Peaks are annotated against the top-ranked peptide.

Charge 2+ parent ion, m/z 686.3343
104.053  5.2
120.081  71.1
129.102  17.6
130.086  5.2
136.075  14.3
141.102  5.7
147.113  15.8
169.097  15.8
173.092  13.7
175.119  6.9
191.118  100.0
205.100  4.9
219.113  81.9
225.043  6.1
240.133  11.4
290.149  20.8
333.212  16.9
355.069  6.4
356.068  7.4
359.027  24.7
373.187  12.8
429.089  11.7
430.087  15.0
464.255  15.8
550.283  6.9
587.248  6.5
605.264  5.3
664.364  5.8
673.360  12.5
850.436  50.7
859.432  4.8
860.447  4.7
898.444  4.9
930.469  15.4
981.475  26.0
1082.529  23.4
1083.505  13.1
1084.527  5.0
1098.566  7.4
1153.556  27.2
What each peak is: 104.053 -> Imm-M | 120.081 -> Imm-F | 129.102 -> y1-H2O | 130.086 -> y1-NH3 | 147.113 -> y1 | 173.092 -> int AT | 191.118 -> a2 | 219.113 -> b2 | 290.149 -> b3 | 333.212 -> y3 | 373.187 -> b4-H2O | 464.255 -> y4 | 664.364 -> y6 | 850.436 -> y8 | 981.475 -> y9 | 1082.529 -> y10 | 1153.556 -> y11
Likeliest peptide: AFATMGETVMSVK
Reliability: 99%
Runners-up: none in contention
Mods: none
Monoisotopic mass: 1370.6574 Da
Error: -2.4 ppm
Matched intensity: 70%
Bond coverage: 8 of 12
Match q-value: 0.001
Order taken from the database: A1-F2, G6-E7, T8-V9, S11-V12

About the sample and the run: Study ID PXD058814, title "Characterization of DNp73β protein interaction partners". Sample source (organism): Homo sapiens. Experimental condition: strain: Saos-2; material: cells; genotype: adenoviral overexpression of DNp73beta; extract: co-immunoprecipitate. Digestion: trypsin. MS instrument: Q Exactive HF | fragmentation: HCD.